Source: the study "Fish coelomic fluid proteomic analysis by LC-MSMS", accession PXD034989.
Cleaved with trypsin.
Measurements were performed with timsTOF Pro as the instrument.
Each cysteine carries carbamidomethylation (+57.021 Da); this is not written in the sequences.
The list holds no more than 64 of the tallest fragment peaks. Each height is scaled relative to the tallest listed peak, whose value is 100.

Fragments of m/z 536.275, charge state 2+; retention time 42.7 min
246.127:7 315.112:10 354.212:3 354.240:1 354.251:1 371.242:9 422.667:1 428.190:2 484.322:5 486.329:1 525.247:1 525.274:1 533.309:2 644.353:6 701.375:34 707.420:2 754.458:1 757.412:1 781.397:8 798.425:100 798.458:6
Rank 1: CLPGCLPVR (confidence 0.99)
PTMs: only the fixed ones | Monoisotopic mass: 1070.5365 Da | Share of listed intensity explained: 91% | Residues whose order the peaks leave open: C1-L2, P7-R9
Peak identities: 246.127 a2 | 315.112 internal-PGC | 354.212 y3-NH3 | 371.242 y3 | 428.190 b4 | 484.322 y4 | 525.247 internal-PGCLP | 644.353 y5 | 701.375 y6 | 781.397 y7-NH3 | 798.425 y7